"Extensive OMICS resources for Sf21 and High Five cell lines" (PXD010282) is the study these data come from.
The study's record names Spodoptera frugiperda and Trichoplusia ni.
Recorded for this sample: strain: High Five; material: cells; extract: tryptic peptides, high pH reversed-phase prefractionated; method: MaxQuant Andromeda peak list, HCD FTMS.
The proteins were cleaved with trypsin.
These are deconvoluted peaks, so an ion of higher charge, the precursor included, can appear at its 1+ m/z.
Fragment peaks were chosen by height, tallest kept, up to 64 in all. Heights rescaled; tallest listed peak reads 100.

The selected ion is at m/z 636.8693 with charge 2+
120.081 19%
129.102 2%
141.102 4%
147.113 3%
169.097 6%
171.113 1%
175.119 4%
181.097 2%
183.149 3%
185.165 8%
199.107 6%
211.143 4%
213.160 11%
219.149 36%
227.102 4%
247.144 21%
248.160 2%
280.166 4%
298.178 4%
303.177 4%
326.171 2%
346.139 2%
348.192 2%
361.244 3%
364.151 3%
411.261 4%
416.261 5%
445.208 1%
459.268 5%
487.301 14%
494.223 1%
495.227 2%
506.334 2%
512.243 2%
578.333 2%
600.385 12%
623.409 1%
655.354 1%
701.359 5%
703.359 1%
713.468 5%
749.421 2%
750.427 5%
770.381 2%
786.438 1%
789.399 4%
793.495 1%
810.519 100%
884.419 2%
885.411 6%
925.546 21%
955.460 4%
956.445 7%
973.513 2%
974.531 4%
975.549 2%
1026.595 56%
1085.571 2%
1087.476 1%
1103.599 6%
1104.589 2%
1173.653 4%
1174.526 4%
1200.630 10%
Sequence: VFTDPLLALAGR (confidence 99%)
PTMs: none | Theoretical neutral mass: 1271.7238 Da | Precursor mass error: +0.2 ppm | Share of listed intensity explained: 68% | Bond coverage: 10 of 11 | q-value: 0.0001 | From protein: Uncharacterized protein LOC113498509 isoform X2 (LOC113498509, A0A7E5W149) | Protein's organism: Trichoplusia ni | Measured neutral mass: 1271.724 Da
Peak labels: 175.119 is y1 | 303.177 is y3 | 416.261 is y4 | 487.301 is y5 | 600.385 is y6 | 713.468 is y7 | 810.519 is y8 | 925.546 is y9 | 1026.595 is y10 | 1173.653 is y11 | 247.144 is b2 | 348.192 is b3 | 786.438 is b7 | 793.495 is y8-17 | 578.333 is y11-18^2 | 445.208 is b4-18 | 219.149 is a2 | 183.149 is internal PL-28 | 211.143 is internal PL | 326.171 is internal DPL | 346.139 is internal FTD-18 | 364.151 is internal FTD | 120.081 is Imm-F